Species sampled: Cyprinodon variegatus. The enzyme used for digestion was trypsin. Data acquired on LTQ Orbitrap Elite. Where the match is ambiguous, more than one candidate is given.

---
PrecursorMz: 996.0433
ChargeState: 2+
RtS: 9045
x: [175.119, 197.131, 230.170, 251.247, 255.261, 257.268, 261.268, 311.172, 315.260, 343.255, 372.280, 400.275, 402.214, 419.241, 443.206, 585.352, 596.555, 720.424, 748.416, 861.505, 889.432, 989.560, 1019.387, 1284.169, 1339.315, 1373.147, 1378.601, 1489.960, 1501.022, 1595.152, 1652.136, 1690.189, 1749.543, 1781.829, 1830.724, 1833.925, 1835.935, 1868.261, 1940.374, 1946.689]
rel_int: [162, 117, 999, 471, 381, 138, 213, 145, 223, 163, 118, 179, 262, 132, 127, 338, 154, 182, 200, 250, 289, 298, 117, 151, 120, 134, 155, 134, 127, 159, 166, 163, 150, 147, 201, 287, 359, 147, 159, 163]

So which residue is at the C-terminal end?
R (arginine).

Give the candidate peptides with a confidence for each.
#1 [TMT6plex]-LGANYLQIPVNC[Carbamidomethyl]PFR, 99%

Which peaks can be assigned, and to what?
{"175.119": "y1", "230.170": "tag ion", "311.172": "internal PVN", "315.260": "a1", "343.255": "b1", "372.280": "a2", "400.275": "b2", "402.214": "y3-NH3", "419.241": "y3", "585.352": "b4", "720.424": "a5", "748.416": "b5", "861.505": "b6", "889.432": "y7", "989.560": "b7"}

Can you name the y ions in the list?
y1, y3 and y7.

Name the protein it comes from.
Catalase (A0A3Q2EEA2), residues 366 to 380.

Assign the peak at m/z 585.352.
The peak at m/z 585.352 is the ion b4, which here means the first 4 residues (LGAN), charge 1+.